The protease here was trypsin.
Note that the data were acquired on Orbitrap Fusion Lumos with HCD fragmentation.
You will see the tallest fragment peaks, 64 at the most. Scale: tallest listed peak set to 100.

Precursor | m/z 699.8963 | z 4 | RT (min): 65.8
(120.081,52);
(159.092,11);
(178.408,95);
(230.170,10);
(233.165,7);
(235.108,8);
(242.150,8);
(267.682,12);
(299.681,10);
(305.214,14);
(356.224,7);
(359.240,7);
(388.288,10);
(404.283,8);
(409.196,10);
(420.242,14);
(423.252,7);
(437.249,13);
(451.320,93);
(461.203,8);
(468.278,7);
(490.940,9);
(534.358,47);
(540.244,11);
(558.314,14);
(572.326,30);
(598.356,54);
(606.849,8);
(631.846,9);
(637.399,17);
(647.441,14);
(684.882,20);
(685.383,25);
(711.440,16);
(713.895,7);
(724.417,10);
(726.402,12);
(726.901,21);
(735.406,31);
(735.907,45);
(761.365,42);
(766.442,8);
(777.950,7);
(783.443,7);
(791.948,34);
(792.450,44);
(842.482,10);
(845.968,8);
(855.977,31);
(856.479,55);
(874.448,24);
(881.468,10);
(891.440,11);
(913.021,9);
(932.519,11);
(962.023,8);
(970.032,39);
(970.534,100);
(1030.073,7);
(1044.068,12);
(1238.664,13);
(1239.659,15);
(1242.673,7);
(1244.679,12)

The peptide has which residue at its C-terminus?
K, that is, lysine.

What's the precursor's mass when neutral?
2795.556 Da, the result of (m/z minus 1.00728) times 4.

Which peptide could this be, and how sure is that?
(+304.21)-VQTERPQPQTLQLDFLM(+15.99)K(+304.21)
Confidence in the match: near certain

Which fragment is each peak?
120.081 is imm(F); 267.682 is y2-CH4SO^2+; 299.681 is y2^2+; 305.214 is tag ion; 356.224 is y3^2+; 404.283 is b1; 451.320 is y1; 534.358 is y2-CH4SO; 572.326 is b7^2+; 598.356 is y2; 647.441 is y3-CH4SO; 684.882 is b9^2+; 685.383 is b9^2+ isotope; 711.440 is y3; 726.402 is b10-H2O^2+; 726.901 is b10-H2O^2+ isotope; 735.406 is b10^2+; 735.907 is b10^2+ isotope; 791.948 is b11^2+; 792.450 is b11^2+ isotope; 855.977 is b12^2+; 856.479 is b12^2+ isotope; 970.032 is b14^2+

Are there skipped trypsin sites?
No.

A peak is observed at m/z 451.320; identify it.
m/z 451.320 is y1: the last residue (K), charge 1+.